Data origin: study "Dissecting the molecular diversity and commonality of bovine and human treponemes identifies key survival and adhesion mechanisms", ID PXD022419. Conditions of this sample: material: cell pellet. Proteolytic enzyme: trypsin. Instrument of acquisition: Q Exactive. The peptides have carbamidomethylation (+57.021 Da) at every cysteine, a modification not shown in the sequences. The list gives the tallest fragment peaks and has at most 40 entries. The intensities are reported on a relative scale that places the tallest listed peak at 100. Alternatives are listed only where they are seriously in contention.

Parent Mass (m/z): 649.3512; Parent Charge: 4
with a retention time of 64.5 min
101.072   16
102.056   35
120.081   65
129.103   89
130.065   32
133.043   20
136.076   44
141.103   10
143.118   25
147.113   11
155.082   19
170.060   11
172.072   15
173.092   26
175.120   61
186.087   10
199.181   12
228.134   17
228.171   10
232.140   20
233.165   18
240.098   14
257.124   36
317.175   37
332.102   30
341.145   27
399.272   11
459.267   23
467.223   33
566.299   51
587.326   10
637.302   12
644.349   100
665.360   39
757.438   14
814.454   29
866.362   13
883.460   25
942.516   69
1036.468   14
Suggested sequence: VKPDQVSELICGNVLGAGLGQNIGR (0.90)
PTMs: only the fixed ones; Calculated monoisotopic mass: 2593.3646 Da; Mass error: +4.3 ppm; Cleavages seen: 10 of 24; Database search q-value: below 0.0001
Explained peaks:
101.072   16 (Imm-Q)
102.056   35 (Imm-E)
120.081   65 (?)
129.103   89 (?)
130.065   32 (?)
133.043   20 (Imm-C(cam))
136.076   44 (?)
141.103   10 (?)
143.118   25 (?)
147.113   11 (?)
155.082   19 (?)
170.060   11 (?)
172.072   15 (?)
173.092   26 (?)
175.120   61 (y1)
186.087   10 (internal-GAG)
199.181   12 (?)
228.134   17 (internal-GLG)
228.171   10 (b2)
232.140   20 (y2)
233.165   18 (?)
240.098   14 (?)
257.124   36 (?)
317.175   37 (?)
332.102   30 (internal-CGN)
341.145   27 (internal-PDQ)
399.272   11 (?)
459.267   23 (y4)
467.223   33 (?)
566.299   51 (?)
587.326   10 (y5)
637.302   12 (?)
644.349   100 (y6)
665.360   39 (?)
757.438   14 (y7)
814.454   29 (y8)
866.362   13 (?)
883.460   25 (b8)
942.516   69 (y10)
1036.468   14 (?)